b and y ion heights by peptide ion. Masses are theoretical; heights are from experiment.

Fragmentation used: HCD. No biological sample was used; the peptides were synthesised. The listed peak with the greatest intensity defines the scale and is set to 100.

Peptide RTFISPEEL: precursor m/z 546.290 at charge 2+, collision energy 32
132.102,33% [y1]
261.145,4% [y2]
303.174,2% [b5++]
351.700,1% [b6++]
405.224,9% [b3]
487.240,13% [y4]
518.309,33% [b4]
574.272,5% [y5]
605.341,91% [b5]
702.393,1% [b6]
831.436,100% [b7]
960.479,55% [b8]

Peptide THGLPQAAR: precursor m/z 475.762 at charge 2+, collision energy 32
175.119,6% [y1]
239.114,42% [b2]
296.135,24% [b3]
317.193,1% [y3]
409.219,8% [b4]
425.238,33% [y8++]
542.305,54% [y5]
655.389,9% [y6]
712.410,100% [y7]

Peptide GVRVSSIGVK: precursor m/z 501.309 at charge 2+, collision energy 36
147.113,57% [y1]
157.097,4% [b2]
246.181,10% [y2]
303.203,14% [y3]
313.198,5% [b3]
416.287,1% [y4]
499.299,3% [b5]
503.319,1% [y5]
586.331,23% [b6]
590.351,4% [y6]
689.419,4% [y7]
699.415,11% [b7]
756.436,100% [b8]
855.505,21% [b9]

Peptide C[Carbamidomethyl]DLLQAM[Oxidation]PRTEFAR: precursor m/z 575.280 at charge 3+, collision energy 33
175.119,16% [y1]
276.065,100% [b2]
389.149,57% [b3]
393.224,9% [y3]
438.738,17% [y7++]
502.233,3% [b4]
512.256,10% [y8++]
547.774,45% [y9++]
611.803,81% [y10++]
623.315,4% [y5]
668.346,69% [y11++]
724.888,40% [y12++]
782.401,19% [y13++]